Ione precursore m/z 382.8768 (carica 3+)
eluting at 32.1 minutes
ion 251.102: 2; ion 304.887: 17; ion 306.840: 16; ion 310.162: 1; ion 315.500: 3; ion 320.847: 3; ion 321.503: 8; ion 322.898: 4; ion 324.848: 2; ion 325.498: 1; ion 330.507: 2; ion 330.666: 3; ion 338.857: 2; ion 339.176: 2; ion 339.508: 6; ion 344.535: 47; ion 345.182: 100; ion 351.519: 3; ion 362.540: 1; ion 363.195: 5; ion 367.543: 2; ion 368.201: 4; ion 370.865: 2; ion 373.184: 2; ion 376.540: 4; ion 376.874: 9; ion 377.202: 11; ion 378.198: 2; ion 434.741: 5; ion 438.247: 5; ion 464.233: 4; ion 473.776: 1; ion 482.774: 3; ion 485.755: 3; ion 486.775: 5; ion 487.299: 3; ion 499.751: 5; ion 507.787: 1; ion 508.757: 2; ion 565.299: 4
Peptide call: DRTMRQRAL
Probability correct: 0.90
Precursor error: -0.2 ppm
Cleavages seen: 4 of 8
Order not fixed by the main ion series: M4-R5, Q6-L9
Assignments: 487.299 is y4 | 438.247 is y7^2+ | 344.535 is y8^3+ | 373.184 is b3 | 330.666 is b5^2+ | 507.787 is y8-NH3^2+ | 464.233 is b7-NH3^2+ | 499.751 is b8-NH3^2+ | 345.182 is a3 | 376.874 is precursor-H2O^3+ | 377.202 is precursor-NH3^3+

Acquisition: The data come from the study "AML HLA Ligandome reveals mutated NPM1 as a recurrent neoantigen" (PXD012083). organism=Homo sapiens. Conditions of this sample: material: peripheral blood mononuclear cells; clinical group: acute myeloid leukemia; extract: HLA-bound peptides (immunoprecipitation). Sample preparation did not include digestion with a protease. The fragments were produced by CID.